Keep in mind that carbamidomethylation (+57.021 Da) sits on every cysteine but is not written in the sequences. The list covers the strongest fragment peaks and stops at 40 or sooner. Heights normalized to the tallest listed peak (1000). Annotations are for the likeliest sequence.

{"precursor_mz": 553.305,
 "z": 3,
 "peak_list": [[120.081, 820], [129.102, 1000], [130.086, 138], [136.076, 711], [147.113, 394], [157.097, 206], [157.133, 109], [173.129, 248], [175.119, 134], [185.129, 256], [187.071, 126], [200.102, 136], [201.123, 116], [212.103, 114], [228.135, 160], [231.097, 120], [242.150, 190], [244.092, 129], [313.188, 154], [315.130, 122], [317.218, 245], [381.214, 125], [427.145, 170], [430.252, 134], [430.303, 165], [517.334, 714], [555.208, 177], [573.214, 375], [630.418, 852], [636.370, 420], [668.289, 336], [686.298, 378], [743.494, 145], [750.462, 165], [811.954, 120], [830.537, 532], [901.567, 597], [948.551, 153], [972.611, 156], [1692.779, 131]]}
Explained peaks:
- y1, 147.11
- y3, 317.22
- y4, 430.30
- y5, 517.33
- y6, 630.42
- y8, 830.54
- y9, 901.57
- y10, 972.61
- b5, 573.21
- b6, 686.30
- y1-H2O, 129.10
- y1-NH3, 130.09
- b4-H2O, 427.15
- b5-H2O, 555.21
- b6-H2O, 668.29
- a2, 231.10
- LA-CO internal, 157.13
- SL-CO internal, 173.13
- LA internal, 185.13
- AD internal, 187.07
- SL internal, 201.12
- QL internal, 242.15
- DQ internal, 244.09
- QLA internal, 313.19
- ADQ internal, 315.13
Possible sequences:
* EEADQLAASLLSLGIK 0.99
Mods: none
Calculated monoisotopic mass: 1656.8934 Da
Intensity explained: 68%
Source protein: Medium-chain acyl-CoA ligase ACSF2, mitochondrial (NEMVEDRAFT_v1g237955, A7RFX5)
Protein positions: 105-120
Taxon: Nematostella vectensis
Measured neutral mass: 1656.893 Da

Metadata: The sample was taken from Nematostella vectensis. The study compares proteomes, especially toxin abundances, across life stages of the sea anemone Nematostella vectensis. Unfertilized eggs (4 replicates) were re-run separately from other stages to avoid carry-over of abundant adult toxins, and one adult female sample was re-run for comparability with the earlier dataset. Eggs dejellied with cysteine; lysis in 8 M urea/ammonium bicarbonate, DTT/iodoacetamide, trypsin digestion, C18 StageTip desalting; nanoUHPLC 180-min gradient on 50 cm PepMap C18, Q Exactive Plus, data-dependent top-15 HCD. Proteins were proteolysed with trypsin. Multiply charged fragments may be listed at their singly charged m/z, since the data were charge-deconvoluted.